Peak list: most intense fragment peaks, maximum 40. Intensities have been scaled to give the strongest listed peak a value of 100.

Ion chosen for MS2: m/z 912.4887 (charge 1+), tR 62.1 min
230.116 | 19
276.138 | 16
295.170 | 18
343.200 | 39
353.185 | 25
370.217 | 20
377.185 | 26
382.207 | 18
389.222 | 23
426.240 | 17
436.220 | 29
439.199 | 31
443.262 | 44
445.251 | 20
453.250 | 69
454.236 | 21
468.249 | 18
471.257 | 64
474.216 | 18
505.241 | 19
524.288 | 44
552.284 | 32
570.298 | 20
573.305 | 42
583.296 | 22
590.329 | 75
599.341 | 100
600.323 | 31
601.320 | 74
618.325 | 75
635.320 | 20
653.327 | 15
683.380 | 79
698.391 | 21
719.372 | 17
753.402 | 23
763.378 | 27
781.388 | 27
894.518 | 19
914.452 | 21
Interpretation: TQLGAFYI - high
Mods: none | Formula: C44H65N9O12 | Share of listed intensity explained: 55% | Backbone bonds with an ion: 5 of 7 | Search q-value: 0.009 | Protein match: Sphingolipid delta(4)-desaturase DES1 (DEGS1, O15121) | Location: 53-60 | Order not fixed by the main ion series: T1-Q2, G4-A5
Peak labels: b_2 230.116 | int GAF 276.138 | y_2 295.170 | b_3 343.200 | int QLGA 370.217 | b_4-H2O 382.207 | int LGAF 389.222 | int GAFY 439.199 | a_5 443.262 | b_5-H2O 453.250 | b_5-NH3 454.236 | b_5 471.257 | y_5 570.298 | a_6 590.329 | b_6-H2O 600.323 | b_6 618.325 | y_6 683.380 | a_7 753.402 | b_7-H2O 763.378 | b_7 781.388

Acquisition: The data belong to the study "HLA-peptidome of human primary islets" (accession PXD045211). The material is from Homo sapiens. Recorded for this sample: material: pancreatic islets; clinical group: non-diabetic donor; treatment: none (untreated); extract: HLA class I-bound peptides (W6/32 immunoprecipitation). Digestion enzyme: none used. The data come from timsTOF SCP.